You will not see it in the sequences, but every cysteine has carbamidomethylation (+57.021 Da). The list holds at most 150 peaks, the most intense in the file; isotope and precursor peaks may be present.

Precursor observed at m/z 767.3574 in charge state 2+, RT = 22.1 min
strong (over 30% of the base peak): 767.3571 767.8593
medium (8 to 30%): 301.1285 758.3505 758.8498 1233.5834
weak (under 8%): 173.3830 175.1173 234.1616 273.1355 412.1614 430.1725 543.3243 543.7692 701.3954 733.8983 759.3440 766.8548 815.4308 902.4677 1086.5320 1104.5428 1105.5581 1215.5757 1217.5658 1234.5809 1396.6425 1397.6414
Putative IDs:
1) HYEW[+15.9949]SNGTPVTAR (confidence 90%)
Modified residues: oxidation on W4
Molecular formula: C67H96N20O22
Theoretical neutral mass: 1532.7008 Da
Explained intensity: 93%
Backbone bonds with an ion: 8 of 12
Neutral mass: 1532.700 Da
Order not fixed by the main ion series: G7-T8, P9-A12
Marked peaks: 767.3571: p²⁺; 767.8593: p²⁺ isotope; 1233.5834: y11; 758.3505: p-H2O²⁺; 758.8498: p-H2O²⁺ isotope; 301.1285: b2; 1104.5428: y10; 902.4677: y9; 1396.6425: y12; 412.1614: b3-H2O; 1234.5809: y11 isotope; 1086.5320: y10-H2O; 273.1355: a2; 543.3243: y5; 430.1725: b3; 1397.6414: y12 isotope; 815.4308: y8; 1215.5757: y11-H2O; 543.7692: y10-H2O²⁺; 175.1173: y1; 701.3954: y7

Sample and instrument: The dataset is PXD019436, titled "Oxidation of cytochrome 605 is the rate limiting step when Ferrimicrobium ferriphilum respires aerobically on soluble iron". Sample origin: Ferrimicrobium acidiphilum DSM 19497. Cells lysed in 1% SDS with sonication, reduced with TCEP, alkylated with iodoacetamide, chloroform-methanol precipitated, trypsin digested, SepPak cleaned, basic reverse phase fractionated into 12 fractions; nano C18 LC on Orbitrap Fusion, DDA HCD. Experimental condition: strain: DSM 19497; material: cells. Proteins were cut into peptides with trypsin. Run on Orbitrap Fusion, fragmented with HCD.